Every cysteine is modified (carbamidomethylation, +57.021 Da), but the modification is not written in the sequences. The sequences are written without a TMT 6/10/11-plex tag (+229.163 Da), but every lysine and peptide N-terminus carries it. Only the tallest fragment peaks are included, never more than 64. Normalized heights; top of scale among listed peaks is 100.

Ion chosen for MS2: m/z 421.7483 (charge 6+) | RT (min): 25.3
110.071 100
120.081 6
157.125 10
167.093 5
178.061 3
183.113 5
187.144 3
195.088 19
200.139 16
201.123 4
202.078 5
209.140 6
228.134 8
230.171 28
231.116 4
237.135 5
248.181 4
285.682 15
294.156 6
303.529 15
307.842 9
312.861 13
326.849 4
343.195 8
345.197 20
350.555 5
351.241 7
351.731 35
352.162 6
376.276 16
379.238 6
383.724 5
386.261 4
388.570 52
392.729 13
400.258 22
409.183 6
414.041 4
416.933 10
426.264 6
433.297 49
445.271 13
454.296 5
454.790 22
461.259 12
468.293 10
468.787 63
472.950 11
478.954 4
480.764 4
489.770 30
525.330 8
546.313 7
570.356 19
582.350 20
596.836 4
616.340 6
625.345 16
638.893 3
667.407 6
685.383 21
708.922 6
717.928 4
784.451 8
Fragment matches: y1 at 376.276, y2 at 433.297, y3 at 570.356, y3^2 at 285.682, y4 at 685.383, y4^2 at 343.195, y5 at 784.451, y5^2 at 392.729, y6^2 at 461.259, y6^3 at 307.842, y7^2 at 489.770, y7^3 at 326.849, y8^2 at 546.313, y9^2 at 596.836, y10^2 at 625.345, b1 at 345.197, b2^2 at 351.731, b3^2 at 400.258, b4^2 at 468.787, b4^3 at 312.861, b5^2 at 525.330, b5^3 at 350.555, b6^2 at 582.350, b6^3 at 388.570, b7^2 at 638.893, b7^3 at 426.264, b8^2 at 667.407, b8^3 at 445.271, b9^2 at 717.928, b9^3 at 478.954, y5-H2O^2 at 383.724, y7-H2O^2 at 480.764, y10-H2O^2 at 616.340, b9-H2O^2 at 708.922, internal-GH-CO at 167.093, internal-GH at 195.088, internal-LN-CO at 200.139, internal-HV-CO at 209.140, internal-LN at 228.134, internal-HV at 237.135, internal-GHV at 294.156, internal-HVD at 352.162, internal-GHVD at 409.183, immonium H at 110.071, cleaved tag at 230.171
Candidates: {"N(deam)KPHLNIGTIGHVDHGK": "99%"}
Formula: C104[13C]12H188N29[15N]3O30 | Error: -0.8 ppm | Share of listed intensity explained: 84% | Bonds covered: 16 of 16 | Order not shown by the fragments: none

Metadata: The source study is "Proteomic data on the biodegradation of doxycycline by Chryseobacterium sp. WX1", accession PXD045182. The biological source of the sample is Chryseobacterium sp. P567. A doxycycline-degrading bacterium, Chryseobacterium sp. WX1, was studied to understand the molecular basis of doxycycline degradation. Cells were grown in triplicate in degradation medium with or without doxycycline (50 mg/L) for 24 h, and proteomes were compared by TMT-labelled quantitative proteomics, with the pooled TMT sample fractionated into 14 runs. Conditions of this sample: strain: WX1; material: cells; time: 24 h; medium: doxycycline degradation medium. Proteolysis: trypsin. The peptide ions were fragmented by HCD; the mass spectrometer was Orbitrap Exploris 480.